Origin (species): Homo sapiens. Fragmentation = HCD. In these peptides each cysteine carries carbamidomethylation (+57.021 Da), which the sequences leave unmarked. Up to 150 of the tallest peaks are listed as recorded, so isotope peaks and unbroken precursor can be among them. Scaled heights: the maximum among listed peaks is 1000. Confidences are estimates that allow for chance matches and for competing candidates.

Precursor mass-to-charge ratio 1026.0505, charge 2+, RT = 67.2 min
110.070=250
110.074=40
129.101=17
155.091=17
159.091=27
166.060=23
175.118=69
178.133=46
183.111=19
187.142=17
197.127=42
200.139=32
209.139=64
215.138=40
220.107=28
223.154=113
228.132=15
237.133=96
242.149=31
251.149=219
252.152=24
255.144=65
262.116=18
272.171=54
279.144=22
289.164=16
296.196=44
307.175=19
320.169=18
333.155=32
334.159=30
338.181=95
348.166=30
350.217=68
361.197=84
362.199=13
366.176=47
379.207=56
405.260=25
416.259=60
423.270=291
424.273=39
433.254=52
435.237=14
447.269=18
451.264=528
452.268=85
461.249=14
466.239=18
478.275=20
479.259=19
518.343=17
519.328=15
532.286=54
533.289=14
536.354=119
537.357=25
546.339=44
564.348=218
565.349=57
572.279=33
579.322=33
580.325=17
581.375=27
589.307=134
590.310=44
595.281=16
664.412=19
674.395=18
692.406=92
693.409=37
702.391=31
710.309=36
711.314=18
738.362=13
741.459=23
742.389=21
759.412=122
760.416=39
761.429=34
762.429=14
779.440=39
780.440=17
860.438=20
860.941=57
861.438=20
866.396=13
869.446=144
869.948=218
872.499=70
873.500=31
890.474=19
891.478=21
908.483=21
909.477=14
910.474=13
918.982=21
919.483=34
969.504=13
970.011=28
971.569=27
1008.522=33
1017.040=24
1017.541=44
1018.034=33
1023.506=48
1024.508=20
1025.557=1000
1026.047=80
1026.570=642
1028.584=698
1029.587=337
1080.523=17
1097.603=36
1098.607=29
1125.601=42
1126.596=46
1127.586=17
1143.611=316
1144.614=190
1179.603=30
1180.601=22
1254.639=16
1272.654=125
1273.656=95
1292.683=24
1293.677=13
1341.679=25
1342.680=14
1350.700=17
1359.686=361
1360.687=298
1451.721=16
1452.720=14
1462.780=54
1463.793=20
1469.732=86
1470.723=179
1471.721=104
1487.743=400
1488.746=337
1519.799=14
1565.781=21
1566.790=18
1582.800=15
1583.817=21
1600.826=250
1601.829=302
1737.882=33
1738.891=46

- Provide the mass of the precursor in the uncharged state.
  By the relation M = (m/z − 1.00728) × 2, M is 2050.086 Da.

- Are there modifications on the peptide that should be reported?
  Yes, the following: deamidation on N9.

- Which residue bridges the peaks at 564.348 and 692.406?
  Gap 128.058: glutamine (Q), residue mass 128.059.

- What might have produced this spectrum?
  ITVHLQSEN[+0.9840]GVLGLGPYPR
Confidence: very high

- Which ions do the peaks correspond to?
  - 110.07: immonium H
- 175.12: y1
- 187.14: a2
- 197.13: b2-H2O
- 209.14: internal-VH-CO
- 215.14: b2
- 223.15: internal-HL-CO
- 228.13: internal-GLG
- 237.13: internal-VH
- 242.15: internal-LQ
- 251.15: internal-HL
- 252.15: internal-HL isotope
- 255.14: y2-NH3
- 272.17: y2
- 296.20: b3-H2O
- 320.17: internal-TVH-H2O
- 338.18: internal-TVH
- 350.22: internal-VHL
- 379.21: internal-HLQ
- 423.27: a4
- 424.27: a4 isotope
- 433.25: b4-H2O
- 435.24: y3
- 451.26: b4
- 452.27: b4 isotope
- 466.24: internal-HLQS
- 478.28: internal-VHLQ
- 532.29: y4
- 533.29: y4 isotope
- 536.35: a5
- 537.36: a5 isotope
- 546.34: b5-H2O
- 564.35: b5
- 565.35: b5 isotope
- 572.28: y5-NH3
- 589.31: y5
- 590.31: y5 isotope
- 664.41: a6
- 674.40: b6-H2O
- 692.41: b6
- 693.41: b6 isotope
- 702.39: y6
- 742.39: y7-NH3
- 759.41: y7
- 760.42: y7 isotope
- 761.43: b7-H2O
- 762.43: b7-H2O isotope
- 779.44: b7
- 780.44: b7 isotope
- 860.44: y16-H2O 2+
- 860.94: y16-NH3 2+
- 861.44: y16-NH3 2+ isotope
- 869.45: y16 2+
- 869.95: y16 2+ isotope
- 872.50: y8
- 873.50: y8 isotope
- 908.48: b8
- 918.98: y17 2+
- 919.48: y17 2+ isotope
- 969.50: y18 2+
- 970.01: y18 2+ isotope
- 971.57: y9
- 1017.04: precursor-H2O 2+
- 1017.54: precursor-NH3 2+
- 1018.03: precursor-NH3 2+ isotope
- 1023.51: b9
- 1024.51: b9 isotope
- 1026.05: precursor 2+
- 1028.58: y10
- 1029.59: y10 isotope
- 1080.52: b10
- 1143.61: y11
- 1144.61: y11 isotope
- 1179.60: b11
- 1180.60: b11 isotope
- 1254.64: y12-H2O
- 1272.65: y12
- 1273.66: y12 isotope
- 1292.68: b12
- 1293.68: b12 isotope
- 1341.68: y13-H2O
- 1342.68: y13-H2O isotope
- 1359.69: y13
- 1360.69: y13 isotope
- 1462.78: b14
- 1463.79: b14 isotope
- 1469.73: y14-H2O
- 1470.72: y14-NH3
- 1471.72: y14-NH3 isotope
- 1487.74: y14
- 1488.75: y14 isotope
- 1519.80: b15
- 1600.83: y15
- 1601.83: y15 isotope
- 1737.88: y16
- 1738.89: y16 isotope

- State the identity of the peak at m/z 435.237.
  The signal at m/z 435.237 is annotated y3: the last 3 residues (YPR), charge 1+.